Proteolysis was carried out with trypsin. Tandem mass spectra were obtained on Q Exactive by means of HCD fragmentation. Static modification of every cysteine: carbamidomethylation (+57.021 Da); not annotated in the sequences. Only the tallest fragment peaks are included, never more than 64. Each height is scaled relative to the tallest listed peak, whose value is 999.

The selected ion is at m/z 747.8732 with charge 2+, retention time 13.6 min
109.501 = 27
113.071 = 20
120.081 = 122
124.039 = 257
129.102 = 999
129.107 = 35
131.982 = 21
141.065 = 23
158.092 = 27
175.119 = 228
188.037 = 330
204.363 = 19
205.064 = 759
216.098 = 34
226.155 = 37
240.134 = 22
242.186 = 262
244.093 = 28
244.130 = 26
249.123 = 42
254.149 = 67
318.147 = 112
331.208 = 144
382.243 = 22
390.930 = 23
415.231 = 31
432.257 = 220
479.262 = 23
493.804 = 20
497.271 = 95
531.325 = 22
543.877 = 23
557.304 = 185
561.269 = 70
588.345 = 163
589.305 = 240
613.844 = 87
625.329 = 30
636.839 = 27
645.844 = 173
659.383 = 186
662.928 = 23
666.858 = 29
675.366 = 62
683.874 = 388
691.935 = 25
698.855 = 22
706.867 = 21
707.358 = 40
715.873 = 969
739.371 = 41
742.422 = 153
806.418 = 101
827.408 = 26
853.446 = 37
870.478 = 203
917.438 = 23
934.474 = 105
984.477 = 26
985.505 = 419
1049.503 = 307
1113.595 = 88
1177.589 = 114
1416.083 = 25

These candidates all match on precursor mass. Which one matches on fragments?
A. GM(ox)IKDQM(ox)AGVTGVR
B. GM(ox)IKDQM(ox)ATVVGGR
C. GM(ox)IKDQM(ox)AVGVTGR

A
b and y ions matched to peaks: 15 for A, 12 for B and 13 for C.

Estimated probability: 99%
Peaks accounted for: 175.12: y1 | 331.21: y3 | 432.26: y4 | 531.33: y5 | 588.35: y6 | 659.38: y7 | 806.42: y8 | 934.47: y9 | 1049.50: y10 | 1177.59: y11 | 589.31: y11^2 | 645.84: y12^2 | 205.06: b2 | 318.15: b3 | 561.27: b5 | 158.09: y1-NH3 | 415.23: y4-NH3 | 742.42: y8-CH4SO | 870.48: y9-CH4SO | 985.51: y10-CH4SO | 1113.60: y11-CH4SO | 557.30: y11-CH4SO^2 | 613.84: y12-CH4SO^2 | 636.84: y12-H2O^2 | 141.07: b2-CH4SO | 254.15: b3-CH4SO | 382.24: b4-CH4SO | 497.27: b5-CH4SO | 625.33: b6-CH4SO | 715.87: parent-CH4SO^2